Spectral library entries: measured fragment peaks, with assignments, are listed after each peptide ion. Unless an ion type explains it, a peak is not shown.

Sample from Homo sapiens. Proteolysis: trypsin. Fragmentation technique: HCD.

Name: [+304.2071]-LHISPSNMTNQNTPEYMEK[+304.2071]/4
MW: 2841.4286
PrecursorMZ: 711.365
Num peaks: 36
110.071 36 imm(H)
136.075 69 imm(Y)
199.107 45 internal TP
216.098 17 internal TN
227.102 78 internal PE
243.109 14 internal NQ
278.183 34 b2^2+
299.135 14 internal PSN
305.216 13 intact tag
378.241 36 b4^2+
390.166 28 internal PEY
418.300 54 b1
451.322 79 y1
518.300 21 b7-18^2+
527.305 44 b7^2+
527.364 13 a2
550.785 12 y6^2+
555.359 91 b2
562.354 14 y2-18
580.364 100 y2
592.825 32 b8^2+
634.343 26 b9-18^2+
634.845 26 b9-18^2+ 13C
640.448 13 a3
643.349 12 b9^2+
643.850 14 b9^2+ 13C
668.443 54 b3
700.371 18 b10^2+
700.871 18 b10^2+ 13C
737.464 14 b4-18
755.475 75 b4
764.400 18 b11^2+
764.901 22 b11^2+ 13C
874.468 44 y4
1003.510 12 y5
1100.563 34 y6
Estimated confidence: 99%

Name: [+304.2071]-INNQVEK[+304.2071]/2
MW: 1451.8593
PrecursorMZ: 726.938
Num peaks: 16
229.093 14 internal NN
305.216 100 intact tag
390.305 75 a1
418.300 98 b1
451.321 91 y1
532.343 49 b2
580.363 46 y2
618.389 20 a3
646.385 86 b3
718.425 40 prec-17^2+
807.490 32 y4
873.514 39 b5
921.534 22 y5
1002.555 44 b6
1018.555 18 y6-17
1035.575 57 y6
Estimated confidence: 95%